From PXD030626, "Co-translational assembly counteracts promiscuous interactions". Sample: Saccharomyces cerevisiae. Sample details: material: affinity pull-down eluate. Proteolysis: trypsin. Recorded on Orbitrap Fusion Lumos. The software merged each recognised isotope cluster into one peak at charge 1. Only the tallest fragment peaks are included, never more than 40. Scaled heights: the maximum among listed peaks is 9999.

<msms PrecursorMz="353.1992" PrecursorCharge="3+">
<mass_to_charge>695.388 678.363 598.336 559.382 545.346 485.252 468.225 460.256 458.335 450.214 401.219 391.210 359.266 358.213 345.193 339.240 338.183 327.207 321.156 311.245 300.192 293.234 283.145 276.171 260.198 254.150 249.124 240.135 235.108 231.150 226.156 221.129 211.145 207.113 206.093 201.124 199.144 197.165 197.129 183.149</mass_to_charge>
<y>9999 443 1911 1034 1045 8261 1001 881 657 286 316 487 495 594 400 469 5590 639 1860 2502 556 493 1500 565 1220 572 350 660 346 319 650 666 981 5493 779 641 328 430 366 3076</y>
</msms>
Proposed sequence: SFKPIFYR
Certainty: 0.99
Calculated mass: 1056.5757 Da | Error: +0.1 ppm | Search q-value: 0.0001 | Protein match: Intermembrane lipid transfer protein VPS13 (VPS13, Q07878) | Protein positions: 2460-2467 | Neutral mass: 1056.576 Da
Peaks accounted for:
* 695.39 = y5
* 485.25 = y3
* 338.18 = y2
* 207.11 = a2
* 183.15 = internal-PI-CO
* 598.34 = y4
* 321.16 = y2-NH3
* 468.23 = y3-NH3
* 211.15 = internal-PI
* 460.26 = b4
* 226.16 = internal-KP
* 358.21 = internal-PIF
* 276.17 = internal-FK
* 339.24 = internal-KPI
* 678.36 = y5-NH3
* 345.19 = b3-H2O
* 235.11 = b2